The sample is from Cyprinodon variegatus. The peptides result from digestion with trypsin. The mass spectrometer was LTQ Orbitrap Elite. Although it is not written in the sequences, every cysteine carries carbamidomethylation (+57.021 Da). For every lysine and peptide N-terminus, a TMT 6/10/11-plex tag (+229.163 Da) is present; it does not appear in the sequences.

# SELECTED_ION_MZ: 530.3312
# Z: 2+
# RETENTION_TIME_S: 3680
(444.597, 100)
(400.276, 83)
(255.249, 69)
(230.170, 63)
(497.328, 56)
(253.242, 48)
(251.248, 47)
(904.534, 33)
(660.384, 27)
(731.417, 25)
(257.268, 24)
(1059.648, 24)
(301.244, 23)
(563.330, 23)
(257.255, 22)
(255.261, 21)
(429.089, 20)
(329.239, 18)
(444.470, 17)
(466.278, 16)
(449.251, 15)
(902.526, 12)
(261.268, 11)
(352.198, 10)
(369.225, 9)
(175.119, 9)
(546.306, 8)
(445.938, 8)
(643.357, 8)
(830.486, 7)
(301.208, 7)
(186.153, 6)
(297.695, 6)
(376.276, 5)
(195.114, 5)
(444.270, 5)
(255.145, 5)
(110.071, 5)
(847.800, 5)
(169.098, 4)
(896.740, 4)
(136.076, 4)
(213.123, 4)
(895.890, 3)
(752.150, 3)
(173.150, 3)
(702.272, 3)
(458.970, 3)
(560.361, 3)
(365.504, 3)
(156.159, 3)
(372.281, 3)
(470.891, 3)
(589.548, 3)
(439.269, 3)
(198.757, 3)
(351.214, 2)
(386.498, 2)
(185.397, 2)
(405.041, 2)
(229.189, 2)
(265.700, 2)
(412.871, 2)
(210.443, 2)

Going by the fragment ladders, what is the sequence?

For precursor m/z 530.3312 and charge 2+: neutral mass 1058.648 Da.

The y series is read from the C-terminus and starts from water plus a proton (19.018):
y1 175.119: +156.101 = R
y3 369.225: +194.106 = possibly P + P
y4 466.278: +97.053 = P
y5 563.330: +97.052 = P
y6 660.384: +97.054 = P
y7 731.417: +71.033 = A
Last y ion to whole peptide (MH+): 328.24 = V with the terminal +229.16

From a start of one proton (1.007), the b ions read from the N-terminal end:
b1 329.239: +328.232 = V with the terminal +229.16
b2 400.276: +71.037 = A
b3 497.328: +97.052 = P

These singly charged ions give only part of the sequence: VAPPP(194.106 Da)R.

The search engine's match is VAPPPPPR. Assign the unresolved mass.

194.106 = PP (calculated 194.106)
Peptide mass: 1058.644 Da (calculated).

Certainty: 0.99
Fragment matches: 175.119 [y(1)] | 369.225 [y(3)] | 466.278 [y(4)] | 563.330 [y(5)] | 660.384 [y(6)] | 731.417 [y(7)] | 329.239 [b(1)] | 400.276 [b(2)] | 497.328 [b(3)] | 255.145 [y(2)-NH3] | 351.214 [y(3)-H2O] | 352.198 [y(3)-NH3] | 449.251 [y(4)-NH3] | 546.306 [y(5)-NH3] | 643.357 [y(6)-NH3] | 301.244 [a(1)] | 372.281 [a(2)] | 1059.648 [precursor] | 230.170 [cleaved tag]